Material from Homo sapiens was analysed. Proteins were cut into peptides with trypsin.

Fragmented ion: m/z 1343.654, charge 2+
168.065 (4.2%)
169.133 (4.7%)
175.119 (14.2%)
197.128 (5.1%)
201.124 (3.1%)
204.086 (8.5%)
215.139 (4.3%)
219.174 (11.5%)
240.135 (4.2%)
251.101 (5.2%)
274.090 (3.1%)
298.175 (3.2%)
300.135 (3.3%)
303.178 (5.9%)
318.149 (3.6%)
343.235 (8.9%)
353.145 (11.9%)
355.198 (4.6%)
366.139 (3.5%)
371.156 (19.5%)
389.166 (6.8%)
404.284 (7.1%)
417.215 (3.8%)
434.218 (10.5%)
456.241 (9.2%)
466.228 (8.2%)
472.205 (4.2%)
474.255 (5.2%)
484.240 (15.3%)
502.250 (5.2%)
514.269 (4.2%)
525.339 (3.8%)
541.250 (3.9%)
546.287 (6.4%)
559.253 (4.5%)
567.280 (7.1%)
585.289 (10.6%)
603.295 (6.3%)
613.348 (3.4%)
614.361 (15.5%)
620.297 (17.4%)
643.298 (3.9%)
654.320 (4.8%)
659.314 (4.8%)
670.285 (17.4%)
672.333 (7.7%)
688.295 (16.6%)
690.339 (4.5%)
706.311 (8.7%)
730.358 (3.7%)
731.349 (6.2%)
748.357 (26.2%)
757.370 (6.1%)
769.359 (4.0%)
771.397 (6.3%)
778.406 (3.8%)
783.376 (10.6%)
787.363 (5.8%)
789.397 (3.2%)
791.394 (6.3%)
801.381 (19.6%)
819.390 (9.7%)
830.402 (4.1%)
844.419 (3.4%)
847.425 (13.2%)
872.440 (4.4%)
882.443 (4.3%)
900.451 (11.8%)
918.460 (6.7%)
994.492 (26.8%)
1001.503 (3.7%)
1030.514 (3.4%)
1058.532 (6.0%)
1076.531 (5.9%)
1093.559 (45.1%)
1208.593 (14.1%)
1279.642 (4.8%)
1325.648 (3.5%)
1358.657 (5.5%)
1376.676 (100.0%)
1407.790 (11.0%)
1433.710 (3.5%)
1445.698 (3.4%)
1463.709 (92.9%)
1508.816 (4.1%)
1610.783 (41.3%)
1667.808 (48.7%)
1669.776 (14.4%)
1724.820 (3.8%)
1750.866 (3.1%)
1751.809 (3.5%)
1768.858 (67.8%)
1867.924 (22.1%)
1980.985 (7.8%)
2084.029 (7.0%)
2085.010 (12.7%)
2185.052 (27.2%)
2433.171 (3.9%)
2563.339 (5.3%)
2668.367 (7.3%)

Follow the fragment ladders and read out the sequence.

The neutral mass calculated from the precursor m/z 1343.654 and charge 2+ is 2685.293 Da.

For the y series, read from the C-terminus and start from water plus a proton (19.018):
y1 175.119: +156.101 = R
y2 303.178: +128.059 = Q
y3 434.218: +131.040 = M
y4 620.297: +186.079 = W
y5 748.357: +128.060 = Q
y6 847.425: +99.068 = V
y7 994.492: +147.067 = F
y8 1093.559: +99.067 = V
y9 1208.593: +115.034 = D
y11 1376.676: +168.083 = a gap that may be A + P (this step gives no order)
y12 1463.709: +87.033 = S
y13 1610.783: +147.074 = F
y14 1667.808: +57.025 = G
y15 1768.858: +101.050 = T
y16 1867.924: +99.066 = V
y? 2084.029: +216.105 = an unread stretch
Remainder from the last y ion to MH+: 602.27 = an unread stretch

b ions in order from the N-terminus, measured from a proton (1.007):
b? 389.166: +388.159 = an unread stretch
b? 502.250: +113.084 = L/I
b? 603.295: +101.045 = T
b? 706.311: +103.016 = C
b? 819.390: +113.079 = L/I
b? 918.460: +99.070 = V
b? 1076.531: +158.071 = a gap that may be A + S, or G + T (this step gives no order)

The steps fix [388.159]LTCLVTGFS[168.083]DVFVQWMQR, where a mass stands for residues that they leave open. L is written for L/I.

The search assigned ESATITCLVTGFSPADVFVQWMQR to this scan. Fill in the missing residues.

ESAT weighs 388.159, for the gap of 388.159.
PA weighs 168.090, for the gap of 168.083.
Its calculated mass is 2685.293 Da, and the precursor gives 2685.293.

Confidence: 99%
Annotation:
m/z 175.119: y1
m/z 197.128: internal TI-H2O
m/z 201.124: internal VT
m/z 215.139: internal TI
m/z 303.178: y2
m/z 318.149: internal ITC
m/z 371.156: b4-H2O
m/z 389.166: b4
m/z 417.215: internal TCLV
m/z 434.218: y3
m/z 474.255: a5
m/z 484.240: b5-H2O
m/z 502.250: b5
m/z 585.289: b6-H2O
m/z 603.295: b6
m/z 620.297: y4
m/z 688.295: b7-H2O
m/z 706.311: b7
m/z 748.357: y5
m/z 791.394: a8
m/z 801.381: b8-H2O
m/z 819.390: b8
m/z 830.402: y6-NH3
m/z 847.425: y6
m/z 900.451: b9-H2O
m/z 918.460: b9
m/z 994.492: y7
m/z 1001.503: b10-H2O
m/z 1076.531: b11
m/z 1093.559: y8
m/z 1208.593: y9
m/z 1358.657: y11-H2O
m/z 1376.676: y11
m/z 1445.698: y12-H2O
m/z 1463.709: y12
m/z 1610.783: y13
m/z 1667.808: y14
m/z 1751.809: y15-NH3
m/z 1768.858: y15
m/z 1867.924: y16
m/z 1980.985: y17
m/z 2084.029: y18
m/z 2185.052: y19